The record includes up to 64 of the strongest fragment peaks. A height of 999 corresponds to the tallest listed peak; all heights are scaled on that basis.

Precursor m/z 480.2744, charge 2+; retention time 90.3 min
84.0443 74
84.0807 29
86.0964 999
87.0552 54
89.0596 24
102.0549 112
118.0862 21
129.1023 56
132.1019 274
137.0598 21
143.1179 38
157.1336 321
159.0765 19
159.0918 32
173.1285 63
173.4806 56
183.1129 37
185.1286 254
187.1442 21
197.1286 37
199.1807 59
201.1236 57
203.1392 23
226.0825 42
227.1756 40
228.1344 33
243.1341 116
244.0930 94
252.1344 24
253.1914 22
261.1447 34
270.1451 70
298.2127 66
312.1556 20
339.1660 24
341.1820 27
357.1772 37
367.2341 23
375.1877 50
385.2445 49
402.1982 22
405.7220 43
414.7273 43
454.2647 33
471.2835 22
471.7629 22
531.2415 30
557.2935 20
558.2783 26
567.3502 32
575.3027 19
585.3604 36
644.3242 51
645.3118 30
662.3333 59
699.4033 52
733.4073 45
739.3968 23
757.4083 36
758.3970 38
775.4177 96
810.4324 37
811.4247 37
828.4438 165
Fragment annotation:
y1+ +L 132.1019
y2+ +E 261.1447
y3+ +N 375.1877
y5+ +SL 575.3027
y6+ +S 662.3333
y7+ +L 775.4177
b2+ +AL 185.1286
b3+ +L 298.2127
b4+ +S 385.2445
b6+ +SL 585.3604
b7+ +N 699.4033
b8+ +E 828.4438
y2-H2O+ 243.1341
y3-H2O+ 357.1772
y5-H2O+ 557.2935
y5-NH3+ 558.2783
y6-H2O+ 644.3242
y6-NH3+ 645.3118
y7-H2O+ 757.4083
y7-NH3+ 758.3970
b4-H2O+ 367.2341
b5-H2O+ 454.2647
b6-H2O+ 567.3502
b8-H2O+ 810.4324
b8-NH3+ 811.4247
a2+ 157.1336
precursor-NH3++ 471.7629
internal LS-CO 173.1285
internal LS-H2O 183.1129
internal LL-CO 199.1807
internal LS 201.1236
internal NE-H2O 226.0825
internal LL 227.1756
internal LN 228.1344
internal NE 244.0930
internal SSLN 402.1982
E-H2O immonium 84.0443
L/I immonium 86.0964
N immonium 87.0552
E immonium 102.0549
Candidates, best first:
1. ALLSSLNEL, firm, 99%
Chemical formula: C42H74N10O15 | Calculated monoisotopic mass: 958.5335 Da | Bonds covered: 6 of 8 | Observed mass: 958.534 Da

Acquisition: The sample was prepared from Homo sapiens. Recorded for this sample: run type: fraction series; strain: SK-N-MC expressing HLA-A*02:01; material: cells; health: Ewing sarcoma; treatment: interferon gamma; dose: 100 IU/mL; time: 24 h; extract: HLA class I peptides (bb7.2 immunoprecipitation); fraction: 8. The peptides were analyzed without enzymatic digestion. Spectra from Orbitrap Fusion, fragmentation method HCD.